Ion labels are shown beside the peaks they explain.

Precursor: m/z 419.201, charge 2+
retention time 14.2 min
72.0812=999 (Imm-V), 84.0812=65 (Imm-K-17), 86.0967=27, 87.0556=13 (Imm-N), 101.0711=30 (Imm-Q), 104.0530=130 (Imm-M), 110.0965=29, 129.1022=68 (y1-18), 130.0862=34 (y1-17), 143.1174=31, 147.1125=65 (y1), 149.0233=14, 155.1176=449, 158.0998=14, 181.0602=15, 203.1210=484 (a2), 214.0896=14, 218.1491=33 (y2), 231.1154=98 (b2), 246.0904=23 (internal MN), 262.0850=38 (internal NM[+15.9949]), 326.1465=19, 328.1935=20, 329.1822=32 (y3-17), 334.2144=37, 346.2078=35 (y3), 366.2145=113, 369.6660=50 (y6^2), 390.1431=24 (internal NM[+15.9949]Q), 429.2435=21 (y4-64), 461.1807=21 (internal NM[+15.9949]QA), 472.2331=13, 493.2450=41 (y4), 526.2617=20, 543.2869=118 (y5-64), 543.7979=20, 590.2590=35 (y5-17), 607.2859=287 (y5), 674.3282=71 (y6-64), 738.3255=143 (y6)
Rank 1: VMNM[+15.9949]QAK, 0.99
Molecular formula: C33H60N10O11S2
Calculated monoisotopic mass: 836.3884 Da
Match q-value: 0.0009
Residues the ladder does not order: none

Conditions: Experimental condition: method: data-dependent acquisition. Proteolytic enzyme: trypsin. Peptide fragmentation: HCD.